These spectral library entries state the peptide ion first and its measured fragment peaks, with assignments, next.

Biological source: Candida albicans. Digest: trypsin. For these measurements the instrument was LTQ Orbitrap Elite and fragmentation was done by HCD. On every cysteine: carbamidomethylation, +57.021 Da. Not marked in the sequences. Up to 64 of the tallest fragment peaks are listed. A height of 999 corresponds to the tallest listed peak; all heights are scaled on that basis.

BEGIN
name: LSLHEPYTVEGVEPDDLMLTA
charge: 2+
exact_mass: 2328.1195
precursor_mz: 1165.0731
ProductMz,intensity,Ion
104.054,76,M immonium
110.072,236,H immonium
120.082,104,
126.056,153,
127.040,84,
129.103,147,
136.077,124,Y immonium
138.056,180,
145.050,85,
163.061,205,
168.067,77,
187.145,78,
191.104,196,y2
201.125,115,b2
204.089,161,
209.093,87,
213.088,102,
215.141,236,
217.138,137,
229.119,107,
245.134,118,
267.111,88,
286.141,116,internal VEG
326.209,71,
328.116,999,internal PDD
345.143,76,
393.144,86,
413.204,197,
415.186,69,internal EGVE
439.150,267,
441.200,358,internal VEPD
451.271,118,b4
457.158,115,internal EPDD
496.242,159,
552.233,130,
552.317,94,a5
570.246,93,
572.242,191,internal PDDLM
580.314,544,b5
590.283,75,internal PYTVE
614.312,91,
647.307,70,internal PYTVEG
683.276,70,
685.333,106,
701.283,69,
728.360,73,
840.424,90,b7
857.406,120,y8-H2O
875.425,176,y8
891.416,82,b16²⁺
923.463,75,b8-H2O
941.476,80,b8
1022.532,125,b9-H2O
1040.552,140,b9
1041.541,112,
1169.589,209,b10
1226.609,172,b11
1228.591,73,
1324.674,167,
1325.680,452,b12
1327.672,92,
1454.725,549,b13
1781.821,77,b16
1782.792,99,
END
Estimated confidence: 0.99

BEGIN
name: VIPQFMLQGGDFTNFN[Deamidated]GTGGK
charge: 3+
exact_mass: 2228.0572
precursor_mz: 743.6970
ProductMz,intensity,Ion
101.072,291,Q immonium
110.072,57,
115.088,89,
120.082,999,F immonium
129.103,125,y1-H2O
130.087,69,y1-NH3
133.044,147,
136.077,368,
147.114,123,y1
162.023,74,
175.120,117,
179.050,362,
183.078,114,
185.166,336,a2
191.119,98,
197.129,93,
200.104,328,
201.125,57,
204.082,62,
213.161,107,b2
219.114,76,
226.120,347,
229.120,67,
232.077,68,
233.166,178,
242.152,111,
249.162,62,
250.087,171,
261.159,196,y3
265.120,104,
286.141,59,
293.115,217,
362.206,72,y4
373.189,283,internal PQF
389.221,103,
410.118,67,
419.228,186,y5
428.218,65,
440.182,64,
444.285,108,
504.231,176,internal PQFM
534.255,201,y6
602.334,64,
617.316,125,internal PQFML
658.437,76,
681.324,149,y7
731.373,110,
745.384,106,
795.371,142,y8
844.456,186,
845.460,194,
870.509,260,
896.414,115,y9
933.553,75,
943.527,97,
944.530,157,
974.443,81,
985.539,93,
1057.617,73,
1098.624,72,
1171.641,60,
1172.646,105,
1272.553,58,y13
1285.729,116,
END
Estimated confidence: 0.99

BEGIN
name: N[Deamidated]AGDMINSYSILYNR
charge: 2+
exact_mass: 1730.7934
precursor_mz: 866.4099
ProductMz,intensity,Ion
101.072,109,
104.054,125,M immonium
110.072,258,
120.082,999,
129.103,221,
136.077,659,Y immonium
147.114,152,
159.078,146,a2
169.135,98,
171.078,104,
175.120,265,y1
183.151,110,
185.166,136,
187.073,159,b2
197.130,159,
201.124,105,
217.083,121,
219.116,122,
219.151,395,
229.099,213,
234.147,124,
235.107,132,
244.094,219,b3
247.109,310,
247.146,143,
289.163,105,y2
313.117,136,
314.188,160,
327.133,99,
332.200,130,
342.183,393,
359.122,258,b4
360.194,386,
414.165,148,
442.233,107,
452.228,133,y3
463.261,111,
490.164,183,b5
501.307,630,
523.260,314,
565.318,158,y4
566.314,100,
588.340,219,
594.297,229,
613.344,165,
702.383,197,
712.418,100,
765.430,195,y6
773.421,386,
786.478,234,
852.393,140,
886.510,201,
928.506,129,
957.551,133,
965.476,135,
1015.525,241,y8
1072.567,201,
1112.546,146,y9-NH3
1129.570,508,y9
1143.605,252,
1214.641,238,
1233.575,105,
1242.658,212,y10
1377.703,101,
END
Estimated confidence: 0.98